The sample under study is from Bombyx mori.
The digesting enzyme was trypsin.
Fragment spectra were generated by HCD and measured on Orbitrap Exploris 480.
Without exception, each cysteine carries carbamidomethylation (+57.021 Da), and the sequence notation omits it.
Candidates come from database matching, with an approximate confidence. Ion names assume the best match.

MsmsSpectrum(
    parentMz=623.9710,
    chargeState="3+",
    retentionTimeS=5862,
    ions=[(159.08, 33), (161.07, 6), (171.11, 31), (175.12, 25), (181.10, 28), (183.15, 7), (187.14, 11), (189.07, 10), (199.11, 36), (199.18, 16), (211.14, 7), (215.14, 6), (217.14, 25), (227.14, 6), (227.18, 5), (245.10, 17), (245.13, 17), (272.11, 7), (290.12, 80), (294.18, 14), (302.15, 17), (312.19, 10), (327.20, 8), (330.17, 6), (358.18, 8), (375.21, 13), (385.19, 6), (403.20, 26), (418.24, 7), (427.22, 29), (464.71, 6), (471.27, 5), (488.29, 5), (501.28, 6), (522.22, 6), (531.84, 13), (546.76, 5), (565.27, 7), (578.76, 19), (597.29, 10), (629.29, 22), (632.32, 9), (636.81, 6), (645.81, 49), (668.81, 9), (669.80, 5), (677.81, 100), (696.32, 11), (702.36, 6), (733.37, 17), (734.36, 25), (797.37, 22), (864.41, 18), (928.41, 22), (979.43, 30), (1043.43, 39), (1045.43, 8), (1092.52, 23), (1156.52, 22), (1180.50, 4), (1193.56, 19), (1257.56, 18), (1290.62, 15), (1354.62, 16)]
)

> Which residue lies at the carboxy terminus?
Arginine [R].

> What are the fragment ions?
175.12	y1 +R
418.24	y3 +KD
565.27	y4 +M(ox)
696.32	y5 +M
797.37	y6 +T
928.41	y7 +M
464.71	y7++
1043.43	y8 +D
522.22	y8++
1156.52	y9 +L
578.76	y9++
1257.56	y10 +T
629.29	y10++
1354.62	y11 +P
677.81	y11++
734.36	y12++ +L
159.08	b2 +TG
290.12	b3 +M
403.20	b4 +L
501.28	y4-CH4SO
632.32	y5-CH4SO
733.37	y6-CH4SO
864.41	y7-CH4SO
979.43	y8-CH4SO
1092.52	y9-CH4SO
546.76	y9-CH4SO++
597.29	y10-CH4SO++
1290.62	y11-CH4SO
645.81	y11-CH4SO++
668.81	y11-H2O++
702.36	y12-CH4SO++
272.11	b3-H2O
385.19	b4-H2O
375.21	a4
161.07	int. GM-CO
171.11	int. PT-CO
181.10	int. PT-H2O
183.15	int. LP-CO
187.14	int. TL-CO
189.07	int. GM
199.11	int. PT
199.18	int. LL-CO
211.14	int. LP
215.14	int. TL
217.14	int. ML-CO
227.18	int. LL
245.13	int. ML
294.18	int. LPT-H2O
302.15	int. GML
312.19	int. LPT
330.17	int. TLD
427.22	int. PTLD

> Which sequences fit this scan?
- TGMLLPTLDMTMM(ox)KDR [good]
- TGMLLPTLDMTM(ox)MKDR [speculative]
The fragments leave the site open.

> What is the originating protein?
Sex-specific storage-protein 1 (SP1, P09179), residues 643 to 658; it is shared, with other genes numbering 1.